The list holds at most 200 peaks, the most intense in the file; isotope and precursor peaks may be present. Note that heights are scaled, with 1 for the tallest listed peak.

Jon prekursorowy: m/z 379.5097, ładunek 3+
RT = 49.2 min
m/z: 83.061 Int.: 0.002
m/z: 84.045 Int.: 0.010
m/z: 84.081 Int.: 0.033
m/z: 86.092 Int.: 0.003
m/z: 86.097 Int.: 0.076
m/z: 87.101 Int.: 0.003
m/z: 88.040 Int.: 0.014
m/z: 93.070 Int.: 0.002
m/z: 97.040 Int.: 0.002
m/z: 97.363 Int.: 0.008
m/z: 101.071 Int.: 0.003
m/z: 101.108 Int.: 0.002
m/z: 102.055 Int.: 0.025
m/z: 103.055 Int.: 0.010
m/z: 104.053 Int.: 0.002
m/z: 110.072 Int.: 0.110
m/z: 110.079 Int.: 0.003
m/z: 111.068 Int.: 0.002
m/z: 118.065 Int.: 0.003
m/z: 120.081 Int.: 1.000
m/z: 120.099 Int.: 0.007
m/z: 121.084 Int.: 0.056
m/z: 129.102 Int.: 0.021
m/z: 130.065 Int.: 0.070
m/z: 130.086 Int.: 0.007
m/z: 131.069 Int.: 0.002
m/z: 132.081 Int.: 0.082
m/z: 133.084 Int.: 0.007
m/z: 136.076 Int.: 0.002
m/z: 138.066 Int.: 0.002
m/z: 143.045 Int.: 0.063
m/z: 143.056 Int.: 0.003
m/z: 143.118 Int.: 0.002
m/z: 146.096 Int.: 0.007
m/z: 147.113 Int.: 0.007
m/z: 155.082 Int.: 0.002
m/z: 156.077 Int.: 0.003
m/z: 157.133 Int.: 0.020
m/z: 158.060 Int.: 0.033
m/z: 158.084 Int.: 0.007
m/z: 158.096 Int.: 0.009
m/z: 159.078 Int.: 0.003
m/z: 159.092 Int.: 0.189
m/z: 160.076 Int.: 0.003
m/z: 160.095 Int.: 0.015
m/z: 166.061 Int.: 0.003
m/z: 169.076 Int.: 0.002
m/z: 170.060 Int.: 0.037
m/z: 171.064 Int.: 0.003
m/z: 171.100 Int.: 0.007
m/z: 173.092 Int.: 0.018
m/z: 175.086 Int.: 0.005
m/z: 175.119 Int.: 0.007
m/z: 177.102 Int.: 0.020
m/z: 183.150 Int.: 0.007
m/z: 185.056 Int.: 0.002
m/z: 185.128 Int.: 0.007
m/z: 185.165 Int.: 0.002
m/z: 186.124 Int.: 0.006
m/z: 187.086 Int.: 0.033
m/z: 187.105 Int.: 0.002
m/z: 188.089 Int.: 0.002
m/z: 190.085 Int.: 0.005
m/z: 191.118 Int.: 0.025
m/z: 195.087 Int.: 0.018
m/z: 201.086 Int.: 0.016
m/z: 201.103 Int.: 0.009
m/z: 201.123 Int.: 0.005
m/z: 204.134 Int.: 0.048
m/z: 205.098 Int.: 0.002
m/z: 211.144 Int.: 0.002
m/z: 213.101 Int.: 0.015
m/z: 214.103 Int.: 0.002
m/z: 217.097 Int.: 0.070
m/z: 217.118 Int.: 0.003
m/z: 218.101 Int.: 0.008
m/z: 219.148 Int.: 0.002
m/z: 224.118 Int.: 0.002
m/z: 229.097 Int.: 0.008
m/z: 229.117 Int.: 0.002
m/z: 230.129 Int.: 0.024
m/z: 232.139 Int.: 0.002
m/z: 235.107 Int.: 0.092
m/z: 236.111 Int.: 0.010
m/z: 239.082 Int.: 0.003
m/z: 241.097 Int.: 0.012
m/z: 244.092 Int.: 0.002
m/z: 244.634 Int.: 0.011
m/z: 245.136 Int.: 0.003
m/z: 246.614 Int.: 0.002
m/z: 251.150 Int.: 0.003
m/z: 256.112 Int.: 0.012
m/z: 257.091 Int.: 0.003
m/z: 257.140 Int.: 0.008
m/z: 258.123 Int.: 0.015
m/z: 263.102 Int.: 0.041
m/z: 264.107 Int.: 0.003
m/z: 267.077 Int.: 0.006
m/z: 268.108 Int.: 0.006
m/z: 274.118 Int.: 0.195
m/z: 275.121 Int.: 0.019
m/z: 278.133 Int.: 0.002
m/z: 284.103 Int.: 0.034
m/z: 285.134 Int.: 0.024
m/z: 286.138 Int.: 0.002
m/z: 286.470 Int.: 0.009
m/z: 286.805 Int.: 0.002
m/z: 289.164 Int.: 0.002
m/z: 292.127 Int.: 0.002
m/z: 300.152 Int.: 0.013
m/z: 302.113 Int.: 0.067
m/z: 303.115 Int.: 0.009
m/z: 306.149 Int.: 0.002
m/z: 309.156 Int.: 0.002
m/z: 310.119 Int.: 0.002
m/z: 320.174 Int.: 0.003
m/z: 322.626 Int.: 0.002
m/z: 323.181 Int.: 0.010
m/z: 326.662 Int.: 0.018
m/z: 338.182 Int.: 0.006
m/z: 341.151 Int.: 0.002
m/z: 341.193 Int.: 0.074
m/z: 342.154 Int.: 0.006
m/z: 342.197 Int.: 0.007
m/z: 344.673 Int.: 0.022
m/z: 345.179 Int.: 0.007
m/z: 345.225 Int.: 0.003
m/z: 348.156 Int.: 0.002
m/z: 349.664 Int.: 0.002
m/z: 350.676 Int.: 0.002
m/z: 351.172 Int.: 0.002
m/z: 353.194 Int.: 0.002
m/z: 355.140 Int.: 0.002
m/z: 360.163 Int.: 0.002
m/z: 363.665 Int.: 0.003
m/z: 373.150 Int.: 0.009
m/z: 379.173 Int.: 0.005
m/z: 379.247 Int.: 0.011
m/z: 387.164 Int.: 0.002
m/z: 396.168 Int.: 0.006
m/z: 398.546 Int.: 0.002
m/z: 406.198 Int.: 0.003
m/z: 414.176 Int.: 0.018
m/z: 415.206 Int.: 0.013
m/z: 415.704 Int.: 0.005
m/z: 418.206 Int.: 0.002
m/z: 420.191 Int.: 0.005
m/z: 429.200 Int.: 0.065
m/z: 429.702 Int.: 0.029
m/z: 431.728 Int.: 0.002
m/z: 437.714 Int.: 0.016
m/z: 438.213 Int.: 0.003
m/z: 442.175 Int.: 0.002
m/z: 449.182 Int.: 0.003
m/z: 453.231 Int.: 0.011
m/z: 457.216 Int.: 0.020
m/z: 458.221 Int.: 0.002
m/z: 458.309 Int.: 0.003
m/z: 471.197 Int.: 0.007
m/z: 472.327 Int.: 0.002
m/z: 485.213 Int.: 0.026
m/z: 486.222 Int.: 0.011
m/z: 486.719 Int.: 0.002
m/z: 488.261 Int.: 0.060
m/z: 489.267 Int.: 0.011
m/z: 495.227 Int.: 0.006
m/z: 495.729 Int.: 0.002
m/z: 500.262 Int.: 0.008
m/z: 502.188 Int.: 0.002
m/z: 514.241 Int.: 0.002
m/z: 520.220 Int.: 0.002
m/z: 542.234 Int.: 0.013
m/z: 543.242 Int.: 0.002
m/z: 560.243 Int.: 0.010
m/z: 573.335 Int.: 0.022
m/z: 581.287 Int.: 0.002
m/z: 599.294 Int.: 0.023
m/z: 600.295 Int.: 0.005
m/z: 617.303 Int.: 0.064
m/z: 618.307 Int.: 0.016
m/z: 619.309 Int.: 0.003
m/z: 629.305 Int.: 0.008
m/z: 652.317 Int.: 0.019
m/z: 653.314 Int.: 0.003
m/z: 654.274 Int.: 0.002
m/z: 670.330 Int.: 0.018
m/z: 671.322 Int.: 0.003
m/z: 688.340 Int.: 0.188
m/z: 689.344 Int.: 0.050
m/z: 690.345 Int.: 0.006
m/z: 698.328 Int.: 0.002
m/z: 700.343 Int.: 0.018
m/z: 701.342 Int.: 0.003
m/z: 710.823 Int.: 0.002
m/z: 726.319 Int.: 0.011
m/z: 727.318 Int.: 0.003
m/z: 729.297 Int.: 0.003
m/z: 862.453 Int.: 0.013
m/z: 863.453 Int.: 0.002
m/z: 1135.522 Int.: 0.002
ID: FDWAEFHGK
Confidence: 99%
Calculated monoisotopic mass: 1135.5087 Da
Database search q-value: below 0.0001
Source protein: NADPH-glutathione reductase (Pden_3669, A1B892)
Residues: 80-88
Taxon: Paracoccus denitrificans
Residues the ladder does not order: none
Identified fragments: immonium E-H2O at 84.045; immonium K-NH3 at 84.081; immonium D at 88.040; immonium K at 101.108; immonium E at 102.055; immonium H at 110.072; immonium F at 120.081; immonium F iso1 at 121.084; y1-H2O at 129.102; y1-NH3 at 130.086; y1 at 147.113; immonium W at 159.092; immonium W iso1 at 160.095; y3(2+) at 171.100; int AE-CO at 173.092; y2-H2O at 186.124; y2-NH3 at 187.105; int HG at 195.087; int AE at 201.086; y2 at 204.134; int WA-CO at 230.129; a2 at 235.107; a2 iso1 at 236.111; y4(2+) at 244.634; y4(2+) iso1 at 245.136; int FH-CO at 257.140; int WA at 258.123; b2 at 263.102; b2 iso1 at 264.107; int DW-CO at 274.118; int DW-CO iso1 at 275.121; int FH at 285.134; int FH iso1 at 286.138; y5-H2O(2+) at 300.152; int DW at 302.113; int DW iso1 at 303.115; y5(2+) at 309.156; y3-H2O at 323.181; y3 at 341.193; int FHG at 342.154; y3 iso1 at 342.197; y6(2+) at 344.673; int AEF at 348.156; int DWA at 373.150; int WAE at 387.164; int EFH-H2O at 396.168; int EFH at 414.176; y7-NH3(2+) at 429.200; y7-NH3(2+) iso1 at 429.702; y7(2+) at 437.714; y7(2+) iso1 at 438.213; b3 at 449.182; int EFHG at 471.197; int AEFH at 485.213; int AEFH iso1 at 486.222; y4 at 488.261; y4 iso1 at 489.267; y8(2+) at 495.227; y8(2+) iso1 at 495.729; b4 at 520.220; y5-H2O at 599.294; y5-H2O iso1 at 600.295; y5 at 617.303; y5 iso1 at 618.307; y5 iso2 at 619.309; y6-H2O at 670.330; y6 at 688.340; y6 iso1 at 689.344; y6 iso2 at 690.345

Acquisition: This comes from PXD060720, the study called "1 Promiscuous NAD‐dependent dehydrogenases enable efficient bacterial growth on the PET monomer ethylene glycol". Taxon: Paracoccus denitrificans SD1. Cell pellets lysed in detergent with heat and sonication, reduced (TCEP), alkylated (iodoacetamide), SP3 cleanup and tryptic digest, C18 desalting; nanoLC C18 reversed-phase, Orbitrap, data-independent acquisition. Sample conditions: material: cells. The protease here was trypsin. Instrument: Orbitrap Exploris 480, HCD.